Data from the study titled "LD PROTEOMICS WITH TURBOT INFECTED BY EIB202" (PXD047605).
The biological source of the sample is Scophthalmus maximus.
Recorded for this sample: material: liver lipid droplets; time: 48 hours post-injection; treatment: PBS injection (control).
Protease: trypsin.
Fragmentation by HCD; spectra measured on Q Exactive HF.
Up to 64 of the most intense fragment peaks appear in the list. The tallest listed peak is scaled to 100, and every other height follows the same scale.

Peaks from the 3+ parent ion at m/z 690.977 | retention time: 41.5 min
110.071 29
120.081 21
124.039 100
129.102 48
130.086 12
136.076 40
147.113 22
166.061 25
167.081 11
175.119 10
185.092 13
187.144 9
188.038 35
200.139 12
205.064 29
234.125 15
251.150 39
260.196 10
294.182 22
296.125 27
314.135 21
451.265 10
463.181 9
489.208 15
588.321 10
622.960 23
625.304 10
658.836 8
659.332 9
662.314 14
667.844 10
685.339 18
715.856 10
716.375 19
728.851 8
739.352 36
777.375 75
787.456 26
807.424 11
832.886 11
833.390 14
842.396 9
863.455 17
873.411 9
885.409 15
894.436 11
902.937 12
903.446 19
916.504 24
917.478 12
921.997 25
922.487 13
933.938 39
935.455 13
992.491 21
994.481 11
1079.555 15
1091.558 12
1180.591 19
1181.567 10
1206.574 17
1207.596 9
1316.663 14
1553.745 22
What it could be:
  GM[+15.9949]PSEPSYDVEFQHYLR - 0.99
Modified residues: oxidation on M2
Calculated mass: 2069.9153 Da
Share of listed intensity explained: 41%
Cleavages seen: 13 of 16
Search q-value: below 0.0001
Observed mass: 2069.909 Da
Residues the ladder does not order: G1-M2, S4-E5, Y15-L16
Fragment ions: immonium H (110.071), immonium F (120.081), immonium Y (136.076), y1 (175.119), b2 (205.064), internal PSE-H2O (296.125), internal PSE (314.135), y3 (451.265), internal PSYD (463.181), y4 (588.321), y15 3+ (622.960), y10 2+ (685.339), y5 (716.375), y11 2+ (728.851), y12 2+ (777.375), y13-H2O 2+ (832.886), y13-NH3 2+ (833.390), y6 (863.455), y14 2+ (885.409), y15 2+ (933.938), y7 (992.491), y8 (1091.558), y9 (1206.574), y12 (1553.745)